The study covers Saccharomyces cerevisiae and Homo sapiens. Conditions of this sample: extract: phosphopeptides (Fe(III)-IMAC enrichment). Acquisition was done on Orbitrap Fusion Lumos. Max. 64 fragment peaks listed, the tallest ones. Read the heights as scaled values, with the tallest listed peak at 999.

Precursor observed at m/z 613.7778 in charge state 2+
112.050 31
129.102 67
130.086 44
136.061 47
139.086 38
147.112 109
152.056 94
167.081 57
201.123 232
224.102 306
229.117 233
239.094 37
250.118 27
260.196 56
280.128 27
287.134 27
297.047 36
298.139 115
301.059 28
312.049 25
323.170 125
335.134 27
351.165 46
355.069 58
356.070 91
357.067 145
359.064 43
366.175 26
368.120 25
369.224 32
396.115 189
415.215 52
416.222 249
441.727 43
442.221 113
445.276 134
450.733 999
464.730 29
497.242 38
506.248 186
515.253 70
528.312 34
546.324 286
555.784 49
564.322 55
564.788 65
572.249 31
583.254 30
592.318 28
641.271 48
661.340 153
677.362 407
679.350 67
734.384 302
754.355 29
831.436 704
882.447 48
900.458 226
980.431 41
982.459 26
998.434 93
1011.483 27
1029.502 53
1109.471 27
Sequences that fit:
1) VES(ph)PGMTGQIK (prob. 99%)
PTMs: phosphorylation on S3
Chemical formula: C48H84N13O20PS
Calculated monoisotopic mass: 1225.5414 Da
Share of listed intensity explained: 68%
Bond coverage: 8 of 10
Annotated peaks:
450.73 y9-98^2
831.44 y8
677.36 y6
734.38 y7
546.32 y5
416.22 y8^2
229.12 b2
201.12 a2
900.46 y9-98
396.12 b3
445.28 y4
298.14 b3-98
147.11 y1
998.43 y9
515.25 y10-98^2
129.10 y1-18
564.79 precursor-98^2
260.20 y2
1029.50 y10-98
130.09 y1-17
980.43 y9-18
297.05 int(ES(ph))
528.31 y5-18
572.25 int(PGMTGQ)
583.25 b6-98
1109.47 y10-18
287.13 int(TGQ)
982.46 b10-98
368.12 a3